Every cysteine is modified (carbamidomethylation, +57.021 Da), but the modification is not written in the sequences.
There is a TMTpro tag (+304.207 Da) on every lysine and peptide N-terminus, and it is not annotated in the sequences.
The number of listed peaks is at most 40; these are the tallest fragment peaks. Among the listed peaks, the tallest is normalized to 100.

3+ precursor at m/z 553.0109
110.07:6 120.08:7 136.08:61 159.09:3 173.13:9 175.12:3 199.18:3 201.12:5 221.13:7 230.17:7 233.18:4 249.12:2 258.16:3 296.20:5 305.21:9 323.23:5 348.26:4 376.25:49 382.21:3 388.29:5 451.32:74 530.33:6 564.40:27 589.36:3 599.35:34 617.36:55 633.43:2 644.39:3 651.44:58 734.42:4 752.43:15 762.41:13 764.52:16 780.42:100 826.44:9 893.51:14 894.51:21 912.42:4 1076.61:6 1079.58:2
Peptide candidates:
1) APGSYLISIK - 99%
Monoisotopic mass: 1656.0107 Da
Mass error: +0.1 ppm
Matched intensity: 83%
Cleavages seen: 8 of 9
Residues whose order the peaks leave open: P2-G3
Assignments: 136.08 (immonium Y), 173.13 (internal-IS-CO), 201.12 (internal-IS), 305.21 (cleaved tag), 348.26 (a1), 376.25 (b1), 451.32 (y1), 530.33 (b3), 564.40 (y2), 589.36 (a4), 599.35 (b4-H2O), 617.36 (b4), 633.43 (y3-H2O), 651.44 (y3), 752.43 (a5), 762.41 (b5-H2O), 764.52 (y4), 780.42 (b5), 893.51 (b6)

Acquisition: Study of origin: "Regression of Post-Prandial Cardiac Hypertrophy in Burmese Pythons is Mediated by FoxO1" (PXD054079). This sample is of Python bivittatus origin. Sample details: material: heart ventricle tissue; mixed: pooled feeding timepoints (TMT multiplex). The digestion used trypsin. The instrument in this experiment was Q Exactive HF-X. Peaks come from MaxQuant's processed lists, in which most multiply charged fragments are given as 1+.